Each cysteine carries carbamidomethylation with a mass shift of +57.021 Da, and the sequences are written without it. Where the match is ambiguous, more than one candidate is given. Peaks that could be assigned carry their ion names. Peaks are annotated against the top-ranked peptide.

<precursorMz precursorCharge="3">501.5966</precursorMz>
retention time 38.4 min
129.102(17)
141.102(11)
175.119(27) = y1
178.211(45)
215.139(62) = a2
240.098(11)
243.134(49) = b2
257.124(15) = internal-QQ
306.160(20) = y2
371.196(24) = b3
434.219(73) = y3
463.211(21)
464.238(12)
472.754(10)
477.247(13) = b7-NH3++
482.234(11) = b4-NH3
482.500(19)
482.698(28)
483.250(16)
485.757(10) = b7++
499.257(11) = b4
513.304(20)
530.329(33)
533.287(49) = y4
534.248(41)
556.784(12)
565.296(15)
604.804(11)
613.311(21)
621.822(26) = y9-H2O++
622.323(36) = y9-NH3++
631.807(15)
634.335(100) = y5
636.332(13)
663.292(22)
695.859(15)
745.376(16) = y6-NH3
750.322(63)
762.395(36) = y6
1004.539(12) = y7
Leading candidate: LEQQK(gg)QTVQMR - 0.99
Modified residues: a diglycine remnant of ubiquitin on K5; Calculated monoisotopic mass: 1501.7671 Da; Matched intensity: 56%; Bond coverage: 9 of 10; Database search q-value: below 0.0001; From protein: Hepatocyte growth factor-regulated tyrosine kinase substrate (HGS, O14964); Residues: 547-557; Species: Homo sapiens; Measured neutral mass: 1501.768 Da

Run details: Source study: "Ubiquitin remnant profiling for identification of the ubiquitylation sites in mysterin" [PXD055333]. Sample organism: Homo sapiens. The sample: strain: HEK293T; material: cells; extract: K-ε-GG ubiquitin remnant peptide enrichment. Protein cleavage by trypsin. The spectra come from Orbitrap Fusion Lumos, and fragmentation was by HCD.